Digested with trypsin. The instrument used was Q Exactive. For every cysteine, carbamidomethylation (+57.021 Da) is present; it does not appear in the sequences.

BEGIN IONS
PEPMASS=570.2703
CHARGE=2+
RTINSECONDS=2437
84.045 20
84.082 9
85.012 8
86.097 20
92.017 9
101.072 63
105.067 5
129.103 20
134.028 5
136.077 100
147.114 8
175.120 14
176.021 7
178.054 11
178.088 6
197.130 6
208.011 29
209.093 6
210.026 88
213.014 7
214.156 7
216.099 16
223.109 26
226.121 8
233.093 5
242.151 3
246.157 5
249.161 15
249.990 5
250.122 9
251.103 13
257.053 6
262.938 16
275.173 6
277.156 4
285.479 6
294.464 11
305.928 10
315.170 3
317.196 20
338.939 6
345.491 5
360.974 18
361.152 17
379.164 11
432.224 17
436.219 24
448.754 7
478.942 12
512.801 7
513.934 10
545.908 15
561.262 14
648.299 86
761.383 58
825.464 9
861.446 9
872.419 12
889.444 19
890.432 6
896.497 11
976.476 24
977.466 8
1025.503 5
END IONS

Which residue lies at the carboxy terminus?
That is arginine (R).

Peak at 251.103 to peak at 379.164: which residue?
The distance between the peaks is 128.061, which fits the residue mass of glutamine (Q), 128.059.

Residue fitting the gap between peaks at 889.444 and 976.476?
Spacing 87.032 -> serine (S), residue mass 87.032.

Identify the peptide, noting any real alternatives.
YSQLSEDAAR, 0.99

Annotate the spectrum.
136.077 Imm-Y
648.299 y6
101.072 Imm-Q
761.383 y7
223.109 a2
976.476 y9
436.219 y8-18^2
317.196 y3
86.097 Imm-L/I
84.045 Imm-E-18
889.444 y8
432.224 y4
361.152 b3-18
216.099 internal SQ
175.120 y1
561.262 y5
251.103 b2
872.419 y8-17
379.164 b3
214.156 internal QL-28
233.093 b2-18
246.157 y2
242.151 internal QL
Looks chimeric with: DKASAHLAAGAK (2+, m/z 570.31): y1 147.114, y3 275.173, b3 315.170, y9 825.464, y10 896.497